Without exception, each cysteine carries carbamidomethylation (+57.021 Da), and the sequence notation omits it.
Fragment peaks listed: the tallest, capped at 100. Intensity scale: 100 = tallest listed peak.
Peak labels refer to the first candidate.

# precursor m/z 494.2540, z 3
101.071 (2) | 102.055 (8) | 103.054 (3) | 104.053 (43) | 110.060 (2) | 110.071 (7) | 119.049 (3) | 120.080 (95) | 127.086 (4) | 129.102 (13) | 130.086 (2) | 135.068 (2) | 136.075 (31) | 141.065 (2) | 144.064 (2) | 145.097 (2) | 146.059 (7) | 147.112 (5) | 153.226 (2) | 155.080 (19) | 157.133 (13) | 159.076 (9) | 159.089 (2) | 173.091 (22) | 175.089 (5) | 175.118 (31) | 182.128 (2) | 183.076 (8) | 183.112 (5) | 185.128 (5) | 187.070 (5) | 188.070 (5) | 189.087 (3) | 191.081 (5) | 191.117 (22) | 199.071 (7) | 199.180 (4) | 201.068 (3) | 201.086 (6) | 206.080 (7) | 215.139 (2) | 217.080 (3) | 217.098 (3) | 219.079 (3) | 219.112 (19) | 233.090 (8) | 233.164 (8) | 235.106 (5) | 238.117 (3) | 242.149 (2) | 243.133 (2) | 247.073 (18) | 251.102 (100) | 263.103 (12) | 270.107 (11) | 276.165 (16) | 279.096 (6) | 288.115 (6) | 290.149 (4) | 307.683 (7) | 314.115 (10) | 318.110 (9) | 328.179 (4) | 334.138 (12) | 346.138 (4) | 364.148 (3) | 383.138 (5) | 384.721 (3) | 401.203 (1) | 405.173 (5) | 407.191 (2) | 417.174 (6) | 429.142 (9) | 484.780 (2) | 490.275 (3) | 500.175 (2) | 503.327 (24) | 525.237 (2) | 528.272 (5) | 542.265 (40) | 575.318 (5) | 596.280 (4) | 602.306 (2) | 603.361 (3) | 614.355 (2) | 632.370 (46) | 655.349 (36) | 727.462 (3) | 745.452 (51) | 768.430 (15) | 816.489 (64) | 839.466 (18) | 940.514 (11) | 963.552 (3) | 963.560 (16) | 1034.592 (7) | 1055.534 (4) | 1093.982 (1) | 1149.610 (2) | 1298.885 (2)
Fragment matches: imm. F 120.080, y7 816.489, y6 745.452, y5 632.370, imm. M 104.053, y1 175.118, y4 503.327, int. AF-CO 191.117, a2 173.091, int. AF 219.112, int. MD 247.073, y8 963.560, int. AI-CO 157.133, int. DAF 334.138, b3-H2O 314.115, int. AMD 318.110, int. DA-CO 159.076, b4-H2O 429.142, a1 102.055, b2-H2O 183.076, y9 1034.592, int. ES-H2O 199.071, y5-H2O(2+) 307.683, b2 201.086, int. DA 187.070, y10(2+) 575.318, int. DAFA 405.173, int. AI 185.128, int. AFA 290.149, int. MD-CO 219.079, int. ES 217.080, int. ES-CO 189.087, y5-H2O 614.355, b5-H2O 500.175, y10 1149.610, int. IE 243.133, int. IE-CO 215.139, int. AIES 401.203
First choice: EAMDAFAIESLKR
Confidence: high, 99%
Elemental formula: C64H105N17O21S
Theoretical neutral mass: 1479.7392 Da
Matched intensity: 54%
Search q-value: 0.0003
Stretches of unproven order: E1-A2, S10-K12

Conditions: Digestion: trypsin. Instrument: Q Exactive. Fragment peaks have been charge-reduced to 1+ wherever their charge could be determined.